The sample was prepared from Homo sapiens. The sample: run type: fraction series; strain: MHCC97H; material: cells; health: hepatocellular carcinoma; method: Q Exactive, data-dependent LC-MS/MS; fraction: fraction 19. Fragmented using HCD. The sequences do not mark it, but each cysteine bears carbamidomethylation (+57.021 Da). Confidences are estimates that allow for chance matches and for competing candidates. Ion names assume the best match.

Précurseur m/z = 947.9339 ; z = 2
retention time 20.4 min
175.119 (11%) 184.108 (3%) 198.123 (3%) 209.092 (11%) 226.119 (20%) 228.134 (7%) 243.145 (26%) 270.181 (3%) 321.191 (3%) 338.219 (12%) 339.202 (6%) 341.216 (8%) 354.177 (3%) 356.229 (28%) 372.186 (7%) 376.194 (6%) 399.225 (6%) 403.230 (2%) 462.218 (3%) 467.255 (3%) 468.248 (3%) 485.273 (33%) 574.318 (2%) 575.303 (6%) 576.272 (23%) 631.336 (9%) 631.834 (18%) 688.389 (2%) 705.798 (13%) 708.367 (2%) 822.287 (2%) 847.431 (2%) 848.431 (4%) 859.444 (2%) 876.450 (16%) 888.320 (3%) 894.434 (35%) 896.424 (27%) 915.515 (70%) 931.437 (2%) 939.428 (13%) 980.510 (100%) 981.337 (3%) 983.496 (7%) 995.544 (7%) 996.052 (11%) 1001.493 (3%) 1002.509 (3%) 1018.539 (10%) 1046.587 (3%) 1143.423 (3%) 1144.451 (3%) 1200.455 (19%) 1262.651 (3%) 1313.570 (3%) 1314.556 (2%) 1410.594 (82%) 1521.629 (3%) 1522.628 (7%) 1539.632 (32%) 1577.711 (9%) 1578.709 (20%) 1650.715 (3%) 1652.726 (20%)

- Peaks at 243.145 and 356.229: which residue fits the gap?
  Spacing 113.084 -> leucine or isoleucine (L/I), residue mass 113.084.

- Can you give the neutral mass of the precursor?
  1893.853 Da, calculated as (m/z − 1.00728) × 2.

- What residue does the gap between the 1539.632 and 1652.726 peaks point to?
  That is a gap of 113.094, so it matches leucine or isoleucine (L/I) (residue mass 113.084).

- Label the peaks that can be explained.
  175.119 y1 +R, 376.194 y3 +SN, 576.272 y5 +AE, 1143.423 y9, 1200.455 y10 +G, 1410.594 y12 +PL, 705.798 y12(2+), 1539.632 y13 +E, 1652.726 y14 +I, 243.145 b2 +NK, 356.229 b3 +I, 485.273 b4 +E, 1521.629 y13-H2O, 1522.628 y13-NH3, 226.119 b2-NH3, 338.219 b3-H2O, 339.202 b3-NH3, 467.255 b4-H2O, 468.248 b4-NH3, 939.428 precursor-NH3(2+)

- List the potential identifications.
  NKIEPLGYCEDAESNR (confidence 99%)

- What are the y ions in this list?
  y1, y3, y5, y9, y10, y12, y13 and y14.

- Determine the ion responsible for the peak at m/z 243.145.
  m/z 243.145 represents b2, namely the first 2 residues (NK), charge 1+.

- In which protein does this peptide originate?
  PHD finger protein 3 (PHF3, Q92576), residues 394 to 409.

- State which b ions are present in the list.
  b2, b3 and b4.